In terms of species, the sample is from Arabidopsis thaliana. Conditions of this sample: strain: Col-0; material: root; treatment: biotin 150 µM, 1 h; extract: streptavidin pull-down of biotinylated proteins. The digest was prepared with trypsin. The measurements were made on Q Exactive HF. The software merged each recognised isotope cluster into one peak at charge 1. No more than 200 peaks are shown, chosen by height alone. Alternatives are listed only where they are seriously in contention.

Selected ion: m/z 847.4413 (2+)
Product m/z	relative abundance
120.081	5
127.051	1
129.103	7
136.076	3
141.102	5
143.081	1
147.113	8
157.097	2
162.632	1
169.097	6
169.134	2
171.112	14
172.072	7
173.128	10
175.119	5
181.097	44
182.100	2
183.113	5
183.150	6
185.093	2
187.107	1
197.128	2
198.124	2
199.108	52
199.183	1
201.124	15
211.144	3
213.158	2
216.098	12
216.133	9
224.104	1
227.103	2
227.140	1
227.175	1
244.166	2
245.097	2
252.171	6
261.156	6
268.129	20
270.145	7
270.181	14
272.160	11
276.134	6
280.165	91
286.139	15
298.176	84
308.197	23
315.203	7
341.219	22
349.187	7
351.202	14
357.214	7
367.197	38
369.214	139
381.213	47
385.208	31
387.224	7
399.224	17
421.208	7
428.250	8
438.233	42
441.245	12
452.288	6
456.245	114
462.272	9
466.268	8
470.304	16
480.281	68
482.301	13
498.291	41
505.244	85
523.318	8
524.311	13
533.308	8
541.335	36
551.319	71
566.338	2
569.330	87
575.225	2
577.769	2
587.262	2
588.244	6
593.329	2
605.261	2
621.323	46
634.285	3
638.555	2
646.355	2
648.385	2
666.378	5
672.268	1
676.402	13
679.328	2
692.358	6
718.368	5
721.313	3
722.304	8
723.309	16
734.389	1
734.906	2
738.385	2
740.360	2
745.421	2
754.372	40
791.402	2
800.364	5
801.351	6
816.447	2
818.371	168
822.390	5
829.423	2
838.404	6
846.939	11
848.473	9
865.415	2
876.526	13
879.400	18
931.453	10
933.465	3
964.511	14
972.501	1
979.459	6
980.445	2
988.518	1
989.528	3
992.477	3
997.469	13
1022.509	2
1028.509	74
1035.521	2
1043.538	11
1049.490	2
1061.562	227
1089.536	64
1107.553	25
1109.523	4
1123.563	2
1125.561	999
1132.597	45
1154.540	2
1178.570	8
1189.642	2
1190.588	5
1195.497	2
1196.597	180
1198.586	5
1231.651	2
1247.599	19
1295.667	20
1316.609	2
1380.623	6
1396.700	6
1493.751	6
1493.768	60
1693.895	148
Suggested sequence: ISPTVAPPIPSEPM[Oxidation]NK (very strong, 98%)
PTMs: oxidation on M14
Mass error: -4.5 ppm
Share of listed intensity explained: 77%
Bonds covered: 13 of 15
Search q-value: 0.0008
Observed mass: 1692.868 Da
Labelled peaks: 147.113 y1 | 261.156 y2 | 505.244 y4 | 634.285 y5 | 721.313 y6 | 818.371 y7 | 931.453 y8 | 1028.509 y9 | 1125.561 y10 | 1196.597 y11 | 1295.667 y12 | 1493.768 y14 | 201.124 b2 | 298.176 b3 | 399.224 b4 | 498.291 b5 | 569.330 b6 | 666.378 b7 | 876.526 b9 | 1189.642 b12 | 129.103 y1-H2O | 441.245 y4-CH4SO | 754.372 y7-CH4SO | 800.364 y7-H2O | 801.351 y7-NH3 | 964.511 y9-CH4SO | 1061.562 y10-CH4SO | 1107.553 y10-H2O | 1132.597 y11-CH4SO | 738.385 y14-H2O++ | 183.113 b2-H2O | 280.165 b3-H2O | 381.213 b4-H2O | 480.281 b5-H2O | 551.319 b6-H2O | 745.421 b8-H2O | 173.128 a2 | 270.181 a3 | 541.335 a6 | 141.102 internal AP-CO | 157.097 internal SP-CO | 169.097 internal AP | 171.112 internal VA | 181.097 internal PT-H2O | 183.150 internal PI-CO | 185.093 internal SP | 199.108 internal PT | 211.144 internal PI | 227.103 internal EP | 245.097 internal PM[Oxidation] | 268.129 internal SPT-H2O | 272.160 internal TVA | 286.139 internal SPT | 308.197 internal PPI | 369.214 internal PTVA | 385.208 internal SPTV | 466.268 internal PTVAP | 621.323 internal PPIPSE | 672.268 internal PSEPM[Oxidation]N | 182.100 internal PT-H2O M+1